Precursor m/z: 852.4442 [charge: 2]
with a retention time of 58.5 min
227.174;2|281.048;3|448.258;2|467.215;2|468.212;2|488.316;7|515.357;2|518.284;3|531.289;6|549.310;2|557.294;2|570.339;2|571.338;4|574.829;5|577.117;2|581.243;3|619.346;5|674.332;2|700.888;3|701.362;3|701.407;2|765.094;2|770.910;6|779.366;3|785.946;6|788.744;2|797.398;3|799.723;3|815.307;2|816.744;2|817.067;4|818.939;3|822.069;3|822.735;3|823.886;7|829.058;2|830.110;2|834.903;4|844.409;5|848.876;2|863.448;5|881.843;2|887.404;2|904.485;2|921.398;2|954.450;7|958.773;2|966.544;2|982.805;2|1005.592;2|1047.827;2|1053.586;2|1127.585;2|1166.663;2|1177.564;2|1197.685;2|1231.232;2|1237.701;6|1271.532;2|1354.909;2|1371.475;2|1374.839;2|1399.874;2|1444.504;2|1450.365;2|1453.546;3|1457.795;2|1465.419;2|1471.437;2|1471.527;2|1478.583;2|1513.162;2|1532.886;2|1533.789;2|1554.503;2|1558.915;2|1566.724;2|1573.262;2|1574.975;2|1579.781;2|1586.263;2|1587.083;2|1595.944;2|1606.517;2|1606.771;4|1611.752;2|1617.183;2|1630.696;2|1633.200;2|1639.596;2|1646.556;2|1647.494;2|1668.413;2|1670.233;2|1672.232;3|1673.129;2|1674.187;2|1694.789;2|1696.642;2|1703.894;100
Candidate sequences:
  RIINEPTAASLAYGID, 60%
Neutral mass: 1702.874 Da
Assignments: 785.95 b15 2+, 1237.70 b12, 619.35 b12 2+, 574.83 b11-H2O 2+, 518.28 b10-H2O 2+, 700.89 b13 2+, 966.54 b9, 1166.66 b11, 1053.59 b10, 1457.80 b14, 467.22 y4, 448.26 b8 2+

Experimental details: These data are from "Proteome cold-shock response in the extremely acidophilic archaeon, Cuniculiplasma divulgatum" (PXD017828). The sample originates from Cuniculiplasma divulgatum. Sample conditions: strain: S5 (JCM 30642T); material: cells; medium: modified DSMZ medium 88. Digested with trypsin.